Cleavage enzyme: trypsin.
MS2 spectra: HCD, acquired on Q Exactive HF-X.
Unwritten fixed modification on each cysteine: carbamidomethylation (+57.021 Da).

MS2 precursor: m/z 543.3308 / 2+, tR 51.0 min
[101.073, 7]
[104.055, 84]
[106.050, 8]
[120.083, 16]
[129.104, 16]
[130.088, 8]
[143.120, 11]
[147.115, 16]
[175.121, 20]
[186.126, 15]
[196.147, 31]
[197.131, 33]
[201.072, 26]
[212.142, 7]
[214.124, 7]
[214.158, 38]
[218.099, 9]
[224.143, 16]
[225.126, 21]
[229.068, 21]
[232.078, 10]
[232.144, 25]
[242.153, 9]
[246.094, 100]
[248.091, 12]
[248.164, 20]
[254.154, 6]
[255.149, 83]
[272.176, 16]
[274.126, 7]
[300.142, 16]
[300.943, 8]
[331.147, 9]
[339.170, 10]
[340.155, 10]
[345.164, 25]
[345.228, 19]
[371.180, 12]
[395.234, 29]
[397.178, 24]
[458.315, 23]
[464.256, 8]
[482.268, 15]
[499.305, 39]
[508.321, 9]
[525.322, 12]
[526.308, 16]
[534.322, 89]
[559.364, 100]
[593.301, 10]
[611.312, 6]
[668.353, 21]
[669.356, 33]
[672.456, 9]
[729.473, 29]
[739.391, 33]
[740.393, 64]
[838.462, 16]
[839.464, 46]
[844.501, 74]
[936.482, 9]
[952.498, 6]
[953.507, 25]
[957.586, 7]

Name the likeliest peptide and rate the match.
QLDGITLIGR (high)

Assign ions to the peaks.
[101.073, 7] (a1)
[104.055, 84] (?)
[106.050, 8] (?)
[120.083, 16] (?)
[129.104, 16] (?)
[130.088, 8] (?)
[143.120, 11] (?)
[147.115, 16] (?)
[175.121, 20] (y1)
[186.126, 15] (?)
[196.147, 31] (?)
[197.131, 33] (?)
[201.072, 26] (?)
[212.142, 7] (?)
[214.124, 7] (?)
[214.158, 38] (a2)
[218.099, 9] (?)
[224.143, 16] (b2-H2O)
[225.126, 21] (b2-NH3)
[229.068, 21] (?)
[232.078, 10] (?)
[232.144, 25] (y2)
[242.153, 9] (b2)
[246.094, 100] (?)
[248.091, 12] (?)
[248.164, 20] (?)
[254.154, 6] (?)
[255.149, 83] (?)
[272.176, 16] (?)
[274.126, 7] (?)
[300.142, 16] (?)
[300.943, 8] (?)
[331.147, 9] (?)
[339.170, 10] (b3-H2O)
[340.155, 10] (b3-NH3)
[345.164, 25] (?)
[345.228, 19] (y3)
[371.180, 12] (?)
[395.234, 29] (?)
[397.178, 24] (b4-NH3)
[458.315, 23] (y4)
[464.256, 8] (?)
[482.268, 15] (?)
[499.305, 39] (?)
[508.321, 9] (?)
[525.322, 12] (?)
[526.308, 16] (?)
[534.322, 89] (prec-H2O^2)
[559.364, 100] (y5)
[593.301, 10] (?)
[611.312, 6] (b6-NH3)
[668.353, 21] (?)
[669.356, 33] (?)
[672.456, 9] (y6)
[729.473, 29] (y7)
[739.391, 33] (?)
[740.393, 64] (?)
[838.462, 16] (?)
[839.464, 46] (?)
[844.501, 74] (y8)
[936.482, 9] (?)
[952.498, 6] (?)
[953.507, 25] (?)
[957.586, 7] (y9)
Looks chimeric with: MNVACIFTK, charge 2, m/z 542.28; its peaks: y1 147.115, b2 246.094, y2 248.164, b3 345.164, y3 395.234, y4 508.321, y5 668.353, y6 739.391, y7 838.462